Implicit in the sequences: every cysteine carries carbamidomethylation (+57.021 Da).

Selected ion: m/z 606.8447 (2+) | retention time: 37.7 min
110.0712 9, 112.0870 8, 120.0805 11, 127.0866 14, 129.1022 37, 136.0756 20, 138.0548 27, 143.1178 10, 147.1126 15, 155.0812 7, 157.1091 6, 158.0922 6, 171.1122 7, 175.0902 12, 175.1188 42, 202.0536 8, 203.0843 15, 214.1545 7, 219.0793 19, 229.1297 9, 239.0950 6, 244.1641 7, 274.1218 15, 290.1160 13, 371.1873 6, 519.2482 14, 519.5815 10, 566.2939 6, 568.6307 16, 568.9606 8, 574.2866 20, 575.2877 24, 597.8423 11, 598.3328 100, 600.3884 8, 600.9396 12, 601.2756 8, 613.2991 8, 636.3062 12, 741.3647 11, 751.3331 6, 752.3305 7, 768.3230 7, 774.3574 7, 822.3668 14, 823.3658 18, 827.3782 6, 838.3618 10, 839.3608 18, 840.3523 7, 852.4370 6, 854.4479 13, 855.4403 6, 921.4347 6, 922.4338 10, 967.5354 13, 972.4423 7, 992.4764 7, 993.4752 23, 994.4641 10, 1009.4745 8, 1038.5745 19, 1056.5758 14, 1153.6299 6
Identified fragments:
175.1188	y1 +R
600.3884	y5
1056.5758	y9
613.2991	b5
741.3647	b6 +Q
371.1873	b6^2+
854.4479	b7 +L
967.5354	b8 +L
1038.5745	b9 +A
157.1091	y1-18
158.0922	y1-17
229.1297	y2-17
597.8423	precursor-18^2+
598.3328	precursor-17^2+
112.0870	immonium R-17
ID: RAQQEQLLAR
Confidence: firm
PTMs: none; Elemental formula: C50H89N19O16; Monoisotopic mass: 1211.6735 Da; Precursor error: +1.1 ppm; Bond coverage: 6 of 9; Precursor neutral mass: 1211.675 Da
Likely co-fragmented peptide: AM[Oxidation]AVASEQEMK [z=2] - y1 147.1126, b2 219.0793, b3 290.1160, y6 751.3331, y7 822.3668, y8 921.4347, y9 992.4764

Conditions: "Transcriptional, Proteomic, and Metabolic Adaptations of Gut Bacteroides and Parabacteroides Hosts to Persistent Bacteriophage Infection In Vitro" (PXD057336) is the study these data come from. Proteins were subjected to digestion with trypsin. The mass spectrometer used was Orbitrap Exploris 480, with HCD as the fragmentation method.